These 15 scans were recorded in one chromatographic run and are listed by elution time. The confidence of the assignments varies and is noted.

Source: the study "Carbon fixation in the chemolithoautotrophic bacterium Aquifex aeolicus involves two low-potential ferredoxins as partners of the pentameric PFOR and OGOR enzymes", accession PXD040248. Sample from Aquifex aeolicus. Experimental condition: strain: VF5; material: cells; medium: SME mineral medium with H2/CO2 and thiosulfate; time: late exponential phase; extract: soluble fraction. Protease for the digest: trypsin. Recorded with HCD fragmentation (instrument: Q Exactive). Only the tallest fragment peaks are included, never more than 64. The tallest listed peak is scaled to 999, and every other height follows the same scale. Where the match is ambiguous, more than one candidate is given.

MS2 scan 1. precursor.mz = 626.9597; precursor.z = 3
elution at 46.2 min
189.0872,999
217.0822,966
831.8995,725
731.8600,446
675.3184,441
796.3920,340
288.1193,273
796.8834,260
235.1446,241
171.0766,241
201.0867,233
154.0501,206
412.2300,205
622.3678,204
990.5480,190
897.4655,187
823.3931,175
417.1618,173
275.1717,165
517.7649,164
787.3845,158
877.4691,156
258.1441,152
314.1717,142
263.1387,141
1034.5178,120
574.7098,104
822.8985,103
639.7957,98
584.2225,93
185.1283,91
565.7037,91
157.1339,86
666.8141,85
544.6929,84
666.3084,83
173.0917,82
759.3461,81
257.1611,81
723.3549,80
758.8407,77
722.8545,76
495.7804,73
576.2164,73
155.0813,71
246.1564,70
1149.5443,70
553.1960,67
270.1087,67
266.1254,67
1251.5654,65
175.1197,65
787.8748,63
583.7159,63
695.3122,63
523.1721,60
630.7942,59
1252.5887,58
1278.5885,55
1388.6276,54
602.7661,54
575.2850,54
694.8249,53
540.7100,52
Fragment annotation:
* 275.1717 = y2 +QK
* 412.2300 = y3 +H
* 622.3678 = y5 +PI
* 897.4655 = y7 +TC(+71.04)
* 1034.5178 = y8 +H
* 517.7649 = y8^2+
* 1149.5443 = y9 +D
* 1278.5885 = y10 +E
* 639.7957 = y10^2+
* 675.3184 = y11^2+ +A
* 731.8600 = y12^2+ +L
* 831.8995 = y14^2+ +AE
* 217.0822 = b2 +SE
* 288.1193 = b3 +A
* 417.1618 = b4 +E
* 257.1611 = y2-H2O
* 258.1441 = y2-NH3
* 630.7942 = y10-H2O^2+
* 666.3084 = y11-H2O^2+
* 722.8545 = y12-H2O^2+
* 787.8748 = y13-NH3^2+
* 822.8985 = y14-H2O^2+
* 823.3931 = y14-NH3^2+
* 270.1087 = b3-H2O
* 189.0872 = a2
* 157.1339 = int LA-CO
* 173.0917 = int EA-CO
* 185.1283 = int LA
* 201.0867 = int EA
* 266.1254 = int HQ
* 314.1717 = int AEL
* 666.8141 = y11-H2O^2+ isotope
* 723.3549 = y12-H2O^2+ isotope
Sequence: SEAELAEDHTC(+71.04)PIHQK
Posterior probability: 0.75

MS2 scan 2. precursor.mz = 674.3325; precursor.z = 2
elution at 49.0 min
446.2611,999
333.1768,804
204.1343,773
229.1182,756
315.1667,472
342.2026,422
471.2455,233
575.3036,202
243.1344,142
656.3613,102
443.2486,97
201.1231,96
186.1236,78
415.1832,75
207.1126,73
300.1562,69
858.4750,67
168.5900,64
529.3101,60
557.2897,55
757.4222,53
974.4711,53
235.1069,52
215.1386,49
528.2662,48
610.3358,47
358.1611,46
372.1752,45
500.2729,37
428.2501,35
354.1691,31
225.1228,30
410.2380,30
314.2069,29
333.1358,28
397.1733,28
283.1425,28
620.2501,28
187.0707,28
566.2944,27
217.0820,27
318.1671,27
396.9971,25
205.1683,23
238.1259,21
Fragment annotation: no ion series assigned
Sequence: not identified

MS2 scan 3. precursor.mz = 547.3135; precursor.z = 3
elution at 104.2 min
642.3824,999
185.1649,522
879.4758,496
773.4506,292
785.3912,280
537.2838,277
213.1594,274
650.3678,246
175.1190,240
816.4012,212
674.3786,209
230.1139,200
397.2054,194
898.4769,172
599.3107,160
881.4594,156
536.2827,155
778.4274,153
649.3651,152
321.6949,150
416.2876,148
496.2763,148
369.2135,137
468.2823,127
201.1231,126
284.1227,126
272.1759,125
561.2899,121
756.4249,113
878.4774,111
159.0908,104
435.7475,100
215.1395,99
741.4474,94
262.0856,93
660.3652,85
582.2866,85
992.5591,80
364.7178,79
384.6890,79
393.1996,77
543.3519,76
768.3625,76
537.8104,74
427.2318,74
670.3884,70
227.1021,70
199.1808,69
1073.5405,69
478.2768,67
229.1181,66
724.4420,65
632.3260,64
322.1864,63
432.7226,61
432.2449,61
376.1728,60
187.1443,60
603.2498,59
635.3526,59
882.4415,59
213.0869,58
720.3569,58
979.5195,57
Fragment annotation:
* 416.2876 = y4
* 642.3824 = y6 +PE
* 321.6949 = y6^2+
* 741.4474 = y7 +V
* 670.3884 = y12^2+
* 785.3912 = b6
* 393.1996 = b6^2+
* 898.4769 = b7 +L
* 768.3625 = b6-NH3
* 384.6890 = b6-NH3^2+
* 881.4594 = b7-NH3
* 632.3260 = b11-NH3^2+
* 272.1759 = a2
* 284.1227 = int PEG
* 397.2054 = int PEGL
* 496.2763 = int PEGLV
* 159.0908 = imm. W
Sequence: WIKENNLVPEGLVK at M+1
Posterior probability: 0.85
Theoretical neutral mass: 1637.9141 Da | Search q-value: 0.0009 | From protein: Methylenetetrahydrofolate--tRNA-(uracil-5-)-methyltransferase TrmFO (trmFO, O66913) | Protein positions: 430-443

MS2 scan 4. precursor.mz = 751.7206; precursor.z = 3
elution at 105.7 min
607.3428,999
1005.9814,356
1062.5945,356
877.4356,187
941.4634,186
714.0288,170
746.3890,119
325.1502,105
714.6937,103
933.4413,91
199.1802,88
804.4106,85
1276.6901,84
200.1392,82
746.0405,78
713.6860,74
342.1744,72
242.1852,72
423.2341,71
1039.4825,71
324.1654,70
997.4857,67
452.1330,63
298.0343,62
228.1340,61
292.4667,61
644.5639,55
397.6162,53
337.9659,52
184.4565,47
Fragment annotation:
* 607.3428 = y11^2+
* 746.3890 = y13^2+ +YD
* 877.4356 = y15^2+ +FD
* 941.4634 = y16^2+ +Q
* 1005.9814 = y17^2+ +E
* 713.6860 = y18^3+ +K
* 242.1852 = b2 +IK
* 1039.4825 = b8
Sequence: IKEQFDYDPNFRPVSLAGR at M+1
Posterior probability: 0.90
Theoretical neutral mass: 2251.1386 Da | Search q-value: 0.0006 | From protein: Lysine--tRNA ligase (lysS, O67258) | Protein positions: 141-159

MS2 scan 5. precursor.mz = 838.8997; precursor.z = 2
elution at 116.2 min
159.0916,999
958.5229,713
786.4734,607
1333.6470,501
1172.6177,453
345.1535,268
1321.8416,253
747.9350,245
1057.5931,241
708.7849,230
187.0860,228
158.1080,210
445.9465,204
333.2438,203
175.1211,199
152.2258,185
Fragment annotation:
* 786.4734 = y7
* 958.5229 = y8 +D(+57.02)
* 1057.5931 = y9 +V
* 1172.6177 = y10 +D
* 345.1535 = b3 +TGW
* 159.0916 = imm. W
Sequence: TGWC(+57.02)DVD(+57.02)PITLQSK
Posterior probability: 0.35
Alternatives: TGWC(+57.02)DVD(+57.02)PLTLQSK (prob. 0.05)

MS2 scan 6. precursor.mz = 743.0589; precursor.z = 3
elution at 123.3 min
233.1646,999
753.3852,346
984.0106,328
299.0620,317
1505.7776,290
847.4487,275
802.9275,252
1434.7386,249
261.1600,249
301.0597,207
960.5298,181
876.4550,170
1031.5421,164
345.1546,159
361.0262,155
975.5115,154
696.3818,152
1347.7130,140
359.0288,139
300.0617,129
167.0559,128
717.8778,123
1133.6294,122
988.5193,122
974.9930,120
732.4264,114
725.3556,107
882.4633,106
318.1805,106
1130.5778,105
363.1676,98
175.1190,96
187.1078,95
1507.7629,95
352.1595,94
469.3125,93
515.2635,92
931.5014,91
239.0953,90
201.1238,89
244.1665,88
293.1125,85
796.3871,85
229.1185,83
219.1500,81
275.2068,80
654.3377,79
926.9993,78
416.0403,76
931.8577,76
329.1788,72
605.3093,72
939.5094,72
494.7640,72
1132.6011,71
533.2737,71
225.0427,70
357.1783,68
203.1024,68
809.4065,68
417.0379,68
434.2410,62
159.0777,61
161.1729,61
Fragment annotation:
* 275.2068 = y2 +KK
* 732.4264 = y6
* 847.4487 = y7 +D
* 960.5298 = y8 +L
* 1132.6011 = y10 +TA
* 1347.7130 = y13 +GGT
* 1434.7386 = y14 +S
* 717.8778 = y14^2+
* 1505.7776 = y15 +A
* 753.3852 = y15^2+
* 802.9275 = y16^2+ +V
* 876.4550 = y17^2+ +F
* 926.9993 = y18^2+ +T
* 984.0106 = y20^2+ +GG
* 261.1600 = b2 +FL
* 318.1805 = b3 +G
* 974.9930 = y20-H2O^2+
* 975.5115 = y20-NH3^2+
* 1031.5421 = y21-H2O^2+
* 605.3093 = b6-H2O
* 233.1646 = a2
* 159.0777 = int GT
* 201.1238 = int LD-CO
* 203.1024 = int TT
* 229.1185 = int LD
* 329.1788 = int LGGT
* 363.1676 = int GGTF
Sequence: FLGGTFVASGGTTALDSAIE(+57.02)KK
Posterior probability: 0.65

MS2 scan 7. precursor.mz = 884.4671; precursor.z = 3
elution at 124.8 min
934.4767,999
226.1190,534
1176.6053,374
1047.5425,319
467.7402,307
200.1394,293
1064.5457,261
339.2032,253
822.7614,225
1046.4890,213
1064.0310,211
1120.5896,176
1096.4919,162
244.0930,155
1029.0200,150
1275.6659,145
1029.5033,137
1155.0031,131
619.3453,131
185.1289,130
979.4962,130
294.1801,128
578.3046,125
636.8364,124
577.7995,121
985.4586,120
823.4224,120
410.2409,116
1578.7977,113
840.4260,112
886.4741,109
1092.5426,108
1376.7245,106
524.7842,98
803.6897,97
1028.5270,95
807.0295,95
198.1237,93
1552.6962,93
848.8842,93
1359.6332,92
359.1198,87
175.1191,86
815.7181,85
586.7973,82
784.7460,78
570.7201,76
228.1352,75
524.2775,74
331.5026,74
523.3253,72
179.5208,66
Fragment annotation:
* 175.1191 = y1 +R
* 934.4767 = y8
* 467.7402 = y8^2+
* 1047.5425 = y9 +L
* 524.2775 = y9^2+
* 1176.6053 = y10 +E
* 1275.6659 = y11 +V
* 1376.7245 = y12 +T
* 1578.7977 = y14 +TT
* 840.4260 = y15^2+ +T
* 1028.5270 = y18^2+ +VNY
* 1064.0310 = y19^2+ +A
* 1120.5896 = y20^2+ +I
* 185.1289 = b2 +LA
* 410.2409 = b4 +PQ
* 523.3253 = b5 +I
* 198.1237 = int PQ-CO
* 226.1190 = int PQ
* 244.0930 = int NE
* 339.2032 = int PQI
* 524.7842 = y9^2+ isotope
* 1029.0200 = y18^2+ isotope
Sequence: LAPQIAVNYTTTTVELPSNEFKGR at M+2
Posterior probability: 0.95
Alternatives: LAPQIAVN(+0.98)YTTTTVELPSNEFKGR at M+1 (prob. 0.05)
Theoretical neutral mass: 2648.3810 Da | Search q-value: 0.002 | From protein: Ribonuclease Y (rny, O67622) | Protein positions: 239-262

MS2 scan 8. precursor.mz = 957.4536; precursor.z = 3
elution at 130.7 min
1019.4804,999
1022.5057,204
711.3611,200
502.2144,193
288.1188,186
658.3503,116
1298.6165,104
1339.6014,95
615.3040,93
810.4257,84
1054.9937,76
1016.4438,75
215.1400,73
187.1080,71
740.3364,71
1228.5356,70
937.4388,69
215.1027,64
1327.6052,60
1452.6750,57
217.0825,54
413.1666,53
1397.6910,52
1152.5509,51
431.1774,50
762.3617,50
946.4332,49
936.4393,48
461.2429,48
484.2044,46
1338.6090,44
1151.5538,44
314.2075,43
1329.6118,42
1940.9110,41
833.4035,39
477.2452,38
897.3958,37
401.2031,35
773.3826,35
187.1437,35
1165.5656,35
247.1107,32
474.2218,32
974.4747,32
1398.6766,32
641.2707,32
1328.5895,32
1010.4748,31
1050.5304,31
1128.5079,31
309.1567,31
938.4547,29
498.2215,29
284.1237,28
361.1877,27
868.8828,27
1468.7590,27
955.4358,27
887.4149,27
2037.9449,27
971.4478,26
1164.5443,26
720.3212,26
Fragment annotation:
* 1940.9110 = y17
* 2037.9449 = y18 +P
* 1019.4804 = y18^2+
* 1054.9937 = y19^2+ +A
* 1128.5079 = y20^2+ +F
* 215.1027 = b2 +DV
* 431.1774 = b4 +SE
* 502.2144 = b5 +A
* 615.3040 = b6 +I
* 762.3617 = b7 +F
* 833.4035 = b8 +A
* 1010.4748 = y18-H2O^2+
* 284.1237 = b3-H2O
* 413.1666 = b4-H2O
* 484.2044 = b5-H2O
* 187.1080 = a2
* 474.2218 = a5
* 217.0825 = int SE
* 288.1188 = int SEA
* 401.2031 = int SEAI
* 461.2429 = int EAIF
Sequence: DVSEAIFAPPN(+0.98)C(+57.02)TAVFEPDVPYM(+15.99)GVK
Posterior probability: 0.60
Alternatives: DVSEAIFAPPNC(+57.02)TAVFEPDVPYM(+15.99)GVK at M+1 (prob. 0.20)
From protein: Inositol-3-phosphate synthase (ENJ61_05275, A0A7C5L9K3) | Protein positions: 66-91

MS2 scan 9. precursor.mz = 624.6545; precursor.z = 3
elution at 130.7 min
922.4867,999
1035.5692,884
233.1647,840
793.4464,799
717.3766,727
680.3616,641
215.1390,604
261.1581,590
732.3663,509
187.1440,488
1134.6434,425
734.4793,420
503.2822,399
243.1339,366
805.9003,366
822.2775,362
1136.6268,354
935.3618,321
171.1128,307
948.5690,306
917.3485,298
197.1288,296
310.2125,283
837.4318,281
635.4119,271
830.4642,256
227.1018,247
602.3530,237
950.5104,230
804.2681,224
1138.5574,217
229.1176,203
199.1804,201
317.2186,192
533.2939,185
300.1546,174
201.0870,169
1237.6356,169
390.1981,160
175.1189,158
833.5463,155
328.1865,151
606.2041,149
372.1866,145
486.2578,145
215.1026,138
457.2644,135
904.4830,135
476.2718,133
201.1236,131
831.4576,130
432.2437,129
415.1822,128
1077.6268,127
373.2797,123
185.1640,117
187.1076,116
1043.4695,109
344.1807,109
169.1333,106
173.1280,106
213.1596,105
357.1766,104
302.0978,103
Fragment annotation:
* 793.4464 = y6
* 922.4867 = y7 +E
* 1138.5574 = y9 +SE
* 1237.6356 = y10 +V
* 732.3663 = y12^2+ +PE
* 805.9003 = y13^2+ +F
* 261.1581 = b2 +FI
* 904.4830 = y7-H2O
* 233.1647 = a2
Sequence: FIFPEVSEEEIEKFK at M+1
Posterior probability: 0.90
Theoretical neutral mass: 1869.9400 Da | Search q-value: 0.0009 | From protein: Uncharacterized protein aq_1545 (aq_1545, O67499) | Protein positions: 418-432

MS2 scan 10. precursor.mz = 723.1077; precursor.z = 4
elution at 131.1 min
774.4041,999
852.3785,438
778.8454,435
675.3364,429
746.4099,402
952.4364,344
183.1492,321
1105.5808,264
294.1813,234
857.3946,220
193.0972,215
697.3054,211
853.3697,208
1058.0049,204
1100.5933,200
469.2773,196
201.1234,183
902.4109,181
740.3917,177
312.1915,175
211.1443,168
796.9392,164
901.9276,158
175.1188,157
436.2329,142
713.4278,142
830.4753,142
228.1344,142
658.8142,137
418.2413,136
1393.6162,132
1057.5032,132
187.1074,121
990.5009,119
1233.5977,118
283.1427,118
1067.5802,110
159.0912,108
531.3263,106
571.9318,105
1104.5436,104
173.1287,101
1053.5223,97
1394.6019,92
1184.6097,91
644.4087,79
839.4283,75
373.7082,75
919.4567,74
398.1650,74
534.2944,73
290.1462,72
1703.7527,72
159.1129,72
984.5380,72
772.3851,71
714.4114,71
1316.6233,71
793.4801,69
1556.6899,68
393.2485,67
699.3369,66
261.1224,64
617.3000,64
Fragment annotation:
* 175.1188 = y1 +R
* 290.1462 = y2 +D
* 418.2413 = y3 +K
* 531.3263 = y4 +I
* 644.4087 = y5 +I
* 830.4753 = y7 +GE
* 990.5009 = y8 +C(+57.02)
* 1104.5436 = y9 +N
* 1233.5977 = y10 +E
* 617.3000 = y10^2+
* 1393.6162 = y11 +C(+57.02)
* 697.3054 = y11^2+
* 1556.6899 = y12 +Y
* 778.8454 = y12^2+
* 1703.7527 = y13 +F
* 852.3785 = y13^2+
* 901.9276 = y14^2+ +V
* 952.4364 = y15^2+ +T
* 1057.5032 = y17^2+ +PI
* 675.3364 = b5
* 774.4041 = b6 +V
* 436.2329 = b7^2+ +P
* 984.5380 = b8 +I
* 1067.5802 = b9-H2O
* 534.2944 = b9-H2O^2+
* 746.4099 = a6
* 173.1287 = int TV-CO
* 183.1492 = int PI-CO
* 201.1234 = int TV
* 211.1443 = int PI
* 294.1813 = int PIT-H2O
* 312.1915 = int PIT
* 159.0912 = imm. W
* 1058.0049 = y17^2+ isotope
Sequence: QRFWGVPITVFYC(+57.02)ENC(+57.02)GEIIKDR at M+2
Posterior probability: 0.99
Theoretical neutral mass: 2886.3945 Da | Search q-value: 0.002 | From protein: Isoleucine--tRNA ligase (ileS, O66651) | Protein positions: 484-506

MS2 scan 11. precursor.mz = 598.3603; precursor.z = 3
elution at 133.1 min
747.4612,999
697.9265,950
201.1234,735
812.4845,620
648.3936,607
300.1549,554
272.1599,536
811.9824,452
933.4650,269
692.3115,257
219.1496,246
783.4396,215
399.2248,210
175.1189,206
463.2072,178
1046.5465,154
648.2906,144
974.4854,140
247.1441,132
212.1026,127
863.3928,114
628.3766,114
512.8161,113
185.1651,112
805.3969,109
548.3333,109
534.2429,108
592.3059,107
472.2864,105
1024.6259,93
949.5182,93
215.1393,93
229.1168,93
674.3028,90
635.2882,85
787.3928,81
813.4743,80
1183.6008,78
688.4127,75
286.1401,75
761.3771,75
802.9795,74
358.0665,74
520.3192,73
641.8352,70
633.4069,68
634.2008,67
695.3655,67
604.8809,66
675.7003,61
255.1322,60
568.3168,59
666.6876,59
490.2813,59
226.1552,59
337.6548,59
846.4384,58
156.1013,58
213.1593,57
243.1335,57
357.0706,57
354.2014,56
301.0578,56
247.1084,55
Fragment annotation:
* 175.1189 = y1 +R
* 1024.6259 = y9
* 512.8161 = y9^2+
* 548.3333 = y10^2+ +A
* 604.8809 = y11^2+ +I
* 648.3936 = y12^2+ +S
* 697.9265 = y13^2+ +V
* 747.4612 = y14^2+ +V
* 811.9824 = y15^2+ +E
* 300.1549 = b2 +(+57.02)-LE
* 399.2248 = b3 +V
* 802.9795 = y15-H2O^2+
* 272.1599 = a2
* 201.1234 = int SI
* 229.1168 = int EV
* 812.4845 = y15^2+ isotope
Sequence: (+57.02)-LEVVSIAPLIGEAIRR
Posterior probability: 0.65
Alternatives: LE(+57.02)VVSIAPLIGEAIRR (prob. 0.10)

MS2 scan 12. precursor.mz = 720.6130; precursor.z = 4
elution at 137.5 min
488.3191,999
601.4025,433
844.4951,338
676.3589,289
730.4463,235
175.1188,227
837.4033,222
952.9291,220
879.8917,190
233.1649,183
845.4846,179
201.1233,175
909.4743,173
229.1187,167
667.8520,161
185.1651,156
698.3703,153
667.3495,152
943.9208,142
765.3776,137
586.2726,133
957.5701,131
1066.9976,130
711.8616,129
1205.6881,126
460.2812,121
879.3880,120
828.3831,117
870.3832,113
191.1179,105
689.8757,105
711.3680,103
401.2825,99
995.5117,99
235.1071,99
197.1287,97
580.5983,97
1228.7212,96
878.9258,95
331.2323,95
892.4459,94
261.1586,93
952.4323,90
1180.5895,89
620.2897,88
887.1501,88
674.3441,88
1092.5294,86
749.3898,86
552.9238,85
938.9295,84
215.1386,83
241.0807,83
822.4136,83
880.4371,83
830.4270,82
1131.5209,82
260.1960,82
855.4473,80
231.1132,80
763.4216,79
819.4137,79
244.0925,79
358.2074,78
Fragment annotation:
* 175.1188 = y1 +R
* 401.2825 = y3 +LL
* 488.3191 = y4 +S
* 601.4025 = y5 +L
* 730.4463 = y6 +E
* 844.4951 = y7 +N
* 957.5701 = y8 +L
* 1205.6881 = y10 +TF
* 749.3898 = y19^3+
* 879.3880 = b15-NH3^2+
* 952.4323 = b16-H2O^2+
* 952.9291 = b16-NH3^2+
* 879.8917 = b15-NH3^2+ isotope
Sequence: QFEEVEKMTGLDHETFLNELSLLR at M+1
Posterior probability: 0.90
Theoretical neutral mass: 2877.4219 Da | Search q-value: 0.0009 | From protein: DUF505 domain-containing protein (aq_752, O66955) | Protein positions: 601-624

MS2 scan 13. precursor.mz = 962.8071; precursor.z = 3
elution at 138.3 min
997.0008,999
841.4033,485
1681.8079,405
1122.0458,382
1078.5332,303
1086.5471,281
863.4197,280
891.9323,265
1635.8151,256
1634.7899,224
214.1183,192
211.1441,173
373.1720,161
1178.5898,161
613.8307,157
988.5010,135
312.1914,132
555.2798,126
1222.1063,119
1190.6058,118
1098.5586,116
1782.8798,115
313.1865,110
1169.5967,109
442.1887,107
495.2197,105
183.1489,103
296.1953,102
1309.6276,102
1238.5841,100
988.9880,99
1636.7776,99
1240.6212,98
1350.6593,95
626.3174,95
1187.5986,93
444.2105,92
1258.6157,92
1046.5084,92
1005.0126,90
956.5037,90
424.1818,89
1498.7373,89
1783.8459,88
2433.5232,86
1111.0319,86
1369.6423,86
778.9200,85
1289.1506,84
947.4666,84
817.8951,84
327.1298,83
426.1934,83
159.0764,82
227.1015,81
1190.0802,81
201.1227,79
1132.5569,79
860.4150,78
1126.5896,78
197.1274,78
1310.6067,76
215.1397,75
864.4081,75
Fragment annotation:
* 1098.5586 = y8
* 1169.5967 = y9 +A
* 1240.6212 = y10 +A
* 1681.8079 = y14
* 841.4033 = y14^2+
* 891.9323 = y15^2+ +T
* 997.0008 = y17^2+ +PI
* 1078.5332 = y18^2+ +Y
* 1122.0458 = y19^2+ +S
* 1178.5898 = y20^2+ +I
* 1222.1063 = y21^2+ +S
* 159.0764 = b2 +AS
* 373.1720 = b4 +VD
* 444.2105 = b5 +A
* 426.1934 = b5-H2O
* 626.3174 = b7-H2O
* 1086.5471 = b11-H2O
* 1187.5986 = b12-H2O
* 183.1489 = int PI-CO
* 197.1274 = int IT-H2O
* 201.1227 = int SI
* 211.1441 = int PI
* 215.1397 = int IT
* 312.1914 = int PIT
Sequence: ASVDASISYPITPQSEAAHM(+57.02)LGELWR
Posterior probability: 0.40
Alternatives: ASVDASISYPITPQSEAAH(+57.02)MLGELWR (prob. 0.20); ASVDASISYPITPQSEAAHMLGE(+57.02)LWR (prob. 0.15)

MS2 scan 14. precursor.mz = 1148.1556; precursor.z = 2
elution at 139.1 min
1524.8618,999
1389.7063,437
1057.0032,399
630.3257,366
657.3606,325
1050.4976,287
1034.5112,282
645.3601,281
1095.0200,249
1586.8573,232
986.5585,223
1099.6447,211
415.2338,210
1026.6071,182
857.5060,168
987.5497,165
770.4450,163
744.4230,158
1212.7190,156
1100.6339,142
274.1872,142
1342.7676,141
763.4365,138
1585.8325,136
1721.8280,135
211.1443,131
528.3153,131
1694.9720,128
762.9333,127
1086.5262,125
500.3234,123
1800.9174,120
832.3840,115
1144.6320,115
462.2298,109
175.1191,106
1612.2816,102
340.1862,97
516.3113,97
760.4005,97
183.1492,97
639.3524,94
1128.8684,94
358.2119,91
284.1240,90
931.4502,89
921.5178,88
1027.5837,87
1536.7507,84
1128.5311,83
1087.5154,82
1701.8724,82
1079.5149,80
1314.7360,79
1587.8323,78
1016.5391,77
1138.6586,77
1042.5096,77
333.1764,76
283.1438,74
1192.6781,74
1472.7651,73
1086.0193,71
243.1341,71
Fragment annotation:
* 333.1764 = y3 +GEK
* 1016.5391 = y9
* 1144.6320 = y10 +K
* 1314.7360 = y12 +AV
* 1524.8618 = y14 +PI
* 762.9333 = y14^2+
* 1694.9720 = y16 +GI
* 921.5178 = y17^2+ +F
* 243.1341 = b2 +EL
* 340.1862 = b3 +P
* 657.3606 = b6 +LFG
* 770.4450 = b7 +I
* 639.3524 = b6-H2O
* 1138.6586 = p-H2O^2+
* 358.2119 = int PLF
* 415.2338 = int PLFG
* 528.3153 = int PLFGI
* 763.4365 = y14^2+ isotope
Sequence: ELPLFGIPIAVKDNILVEGEK at M+1
Posterior probability: 0.99
Theoretical neutral mass: 2293.2933 Da | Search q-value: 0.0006 | From protein: Glutamyl-tRNA(Gln) amidotransferase subunit A (gatA, O66610) | Protein positions: 61-81

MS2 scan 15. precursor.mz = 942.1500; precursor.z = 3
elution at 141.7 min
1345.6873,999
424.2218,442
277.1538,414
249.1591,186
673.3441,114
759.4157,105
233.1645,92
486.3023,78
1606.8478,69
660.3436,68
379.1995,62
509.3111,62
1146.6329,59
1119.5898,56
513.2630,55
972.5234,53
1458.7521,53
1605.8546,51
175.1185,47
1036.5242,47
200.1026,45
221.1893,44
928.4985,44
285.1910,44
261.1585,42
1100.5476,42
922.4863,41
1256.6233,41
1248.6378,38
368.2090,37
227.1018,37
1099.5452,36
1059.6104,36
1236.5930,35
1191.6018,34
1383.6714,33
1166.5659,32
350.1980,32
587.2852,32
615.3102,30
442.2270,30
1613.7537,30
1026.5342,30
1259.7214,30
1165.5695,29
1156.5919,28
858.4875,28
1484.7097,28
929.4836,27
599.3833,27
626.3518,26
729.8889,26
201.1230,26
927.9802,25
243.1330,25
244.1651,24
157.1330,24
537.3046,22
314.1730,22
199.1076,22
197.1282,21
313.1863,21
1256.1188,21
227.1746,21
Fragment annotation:
* 175.1185 = y1 +R
* 486.3023 = y4 +PTL
* 599.3833 = y5 +L
* 759.4157 = y6 +C(+57.02)
* 922.4863 = y7 +Y
* 1036.5242 = y8 +N
* 1165.5695 = y9 +E
* 1236.5930 = y10 +A
* 1383.6714 = y11 +F
* 1484.7097 = y12 +T
* 1613.7537 = y13 +E
* 927.9802 = y15^2+ +LK
* 1099.5452 = y18^2+ +VED
* 1191.6018 = y20^2+ +AI
* 1256.1188 = y21^2+ +E
* 200.1026 = b3 +AGA
* 313.1863 = b4 +I
* 442.2270 = b5 +E
* 513.2630 = b6 +A
* 626.3518 = b7 +I
* 424.2218 = b5-H2O
* 285.1910 = a4
* 314.1730 = int AIE
* 1166.5659 = y9 isotope
* 1256.6233 = y21^2+ isotope
Sequence: AGAIEAIVEDLKETFAENYC(+57.02)LPTLR at M+1
Posterior probability: 0.99
Theoretical neutral mass: 2822.4160 Da | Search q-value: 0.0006 | From protein: Argininosuccinate synthase (argG, O67213) | Protein positions: 53-77